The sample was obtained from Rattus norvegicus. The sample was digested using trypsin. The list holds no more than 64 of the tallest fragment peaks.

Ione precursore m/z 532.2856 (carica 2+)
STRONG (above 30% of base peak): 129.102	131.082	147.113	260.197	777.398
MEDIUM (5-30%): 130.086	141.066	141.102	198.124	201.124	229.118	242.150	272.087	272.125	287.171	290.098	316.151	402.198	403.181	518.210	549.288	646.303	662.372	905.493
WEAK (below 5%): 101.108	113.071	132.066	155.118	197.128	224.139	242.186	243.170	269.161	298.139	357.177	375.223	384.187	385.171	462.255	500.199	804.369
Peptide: (cam)-TKDLSSDIK
Estimated confidence: good
Mods: carbamidomethylation on the N-terminus | Calculated monoisotopic mass: 1062.5557 Da | Error: +0.9 ppm | Share of listed intensity explained: 78% | Bonds covered: 8 of 8 | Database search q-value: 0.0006 | Observed mass: 1062.557 Da
Labelled peaks: {"imm(K)": 101.108, "y1-H2O": 129.102, "y1-NH3": 130.086, "a1": 131.082, "y1": 147.113, "internal-LS": 201.124, "internal-DL": 229.118, "y2-H2O": 242.186, "y2-NH3": 243.170, "y2": 260.197, "b2-H2O": 269.161, "internal-SSD-H2O": 272.087, "b2": 287.171, "internal-SSD": 290.098, "internal-DLS-H2O": 298.139, "internal-DLS": 316.151, "y3": 375.223, "b3-H2O": 384.187, "b3-NH3": 385.171, "b3": 402.198, "internal-DLSS": 403.181, "y4": 462.255, "y5": 549.288, "y6": 662.372, "y7": 777.398, "b7": 804.369, "y8": 905.493}